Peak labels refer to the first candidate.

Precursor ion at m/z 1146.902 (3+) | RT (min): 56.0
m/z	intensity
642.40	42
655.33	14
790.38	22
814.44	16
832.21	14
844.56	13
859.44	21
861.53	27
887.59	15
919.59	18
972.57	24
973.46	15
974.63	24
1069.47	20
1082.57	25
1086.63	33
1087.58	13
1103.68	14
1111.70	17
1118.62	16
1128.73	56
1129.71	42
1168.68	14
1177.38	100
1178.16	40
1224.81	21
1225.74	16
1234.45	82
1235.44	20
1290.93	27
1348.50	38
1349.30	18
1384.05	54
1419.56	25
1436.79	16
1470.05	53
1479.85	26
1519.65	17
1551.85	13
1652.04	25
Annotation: 790.38 y7, 861.53 y8 +A, 974.63 y9 +I, 1111.70 y10 +H, 1224.81 y11 +L, 1436.79 y13 +PD, 1128.73 y21²⁺, 1177.38 y22²⁺ +P, 1234.45 y23²⁺ +N, 1290.93 y24²⁺ +I, 1348.50 y25²⁺ +D, 1384.05 y26²⁺ +A, 1419.56 y27²⁺ +A, 1470.05 y28²⁺ +T, 1519.65 y29²⁺ +V, 859.44 b10, 972.57 b11 +I, 1086.63 b12 +N, 655.33 b8-H2O, 844.56 y15²⁺ or y8-NH3, 973.46 b11+i, 1087.58 b12+i, 1225.74 y11+i
Possible peptides:
1) SGAGEVTAADINPPASVTIHNPDLHIATLNDDGR, 0.90
Modifications: none
Chemical formula: C145H232N44O53
Bonds covered: 15 of 33
Source protein: DNA-directed RNA polymerase subunit alpha (rpoA, U1ETJ2)
Protein's organism: Cutibacterium granulosum
Measured neutral mass: 3437.684 Da

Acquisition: Organism of origin: Cutibacterium granulosum DSM 20700. Digestion was done with trypsin. The instrument was Orbitrap Fusion Lumos, and the fragmentation method was CID. MS2 resolution: low (0.5 m/z tolerance).